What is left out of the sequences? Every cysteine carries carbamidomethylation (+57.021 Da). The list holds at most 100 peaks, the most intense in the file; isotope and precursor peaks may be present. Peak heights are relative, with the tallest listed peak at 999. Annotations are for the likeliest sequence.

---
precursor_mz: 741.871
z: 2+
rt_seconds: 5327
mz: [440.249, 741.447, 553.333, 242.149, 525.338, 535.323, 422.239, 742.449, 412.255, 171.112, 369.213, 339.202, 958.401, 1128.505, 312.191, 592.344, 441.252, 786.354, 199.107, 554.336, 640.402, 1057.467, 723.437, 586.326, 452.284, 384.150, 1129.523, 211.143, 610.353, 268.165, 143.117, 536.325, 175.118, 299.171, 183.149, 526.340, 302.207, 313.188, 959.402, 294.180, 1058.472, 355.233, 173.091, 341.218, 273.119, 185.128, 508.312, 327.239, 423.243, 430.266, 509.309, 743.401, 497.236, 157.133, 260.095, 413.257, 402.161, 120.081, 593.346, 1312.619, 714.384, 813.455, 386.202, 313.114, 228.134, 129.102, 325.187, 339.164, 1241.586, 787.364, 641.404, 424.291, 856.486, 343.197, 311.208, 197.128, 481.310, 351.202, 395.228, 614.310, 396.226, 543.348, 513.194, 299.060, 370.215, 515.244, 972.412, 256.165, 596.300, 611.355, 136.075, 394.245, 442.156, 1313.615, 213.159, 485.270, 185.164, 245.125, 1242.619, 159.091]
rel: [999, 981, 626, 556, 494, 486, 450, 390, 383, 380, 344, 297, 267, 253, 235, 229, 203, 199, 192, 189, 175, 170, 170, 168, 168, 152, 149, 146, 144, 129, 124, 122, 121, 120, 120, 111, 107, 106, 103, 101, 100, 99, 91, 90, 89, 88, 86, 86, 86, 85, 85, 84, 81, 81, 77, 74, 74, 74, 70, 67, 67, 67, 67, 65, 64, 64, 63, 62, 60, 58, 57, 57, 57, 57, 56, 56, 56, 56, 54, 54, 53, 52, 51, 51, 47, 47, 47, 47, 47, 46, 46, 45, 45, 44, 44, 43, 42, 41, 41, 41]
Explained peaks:
y_1 +R: 175.118
y_5: 786.354
y_7 +GD: 958.401
y_8 +V: 1057.467
y_9 +A: 1128.505
y_10 +I: 1241.586
y_11 +A: 1312.619
b_2 +AV: 171.112
b_3 +A: 242.149
b_4 +I: 355.233
b_6 +AV: 525.338
y_2-17: 273.119
a_2: 143.117
a_4: 327.239
internal AVG: 228.134
internal AIA: 256.165
internal IAVG: 341.218
imm. F: 120.081
imm. Y: 136.075
imm. W: 159.091
b_6 iso1: 526.340
y_5 iso1: 787.364
y_7 iso1: 959.402
y_8 iso1: 1058.472
y_11 iso1: 1313.615
Shortlist: {"AVAIAVGDWYFDR": "99%"}
Formula: C70H99N17O19; Monoisotopic mass: 1481.7303 Da; Explained intensity: 26%; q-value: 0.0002

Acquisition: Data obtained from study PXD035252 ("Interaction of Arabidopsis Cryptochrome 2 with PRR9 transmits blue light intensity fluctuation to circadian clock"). Species: Arabidopsis thaliana. Experimental condition: genotype: PRR9:PRR9-GFP transgenic; material: seedlings; treatment: blue light 40 µmol m-2 s-1; time: 5 h blue light from ZT0 (ZT5); medium: MS medium with 3% sucrose; extract: GFP-Trap immunoprecipitation of PRR9-GFP, on-bead trypsin digest. The peptides come from proteins digested with trypsin. Fragment spectra were generated by HCD and measured on Orbitrap Fusion Lumos.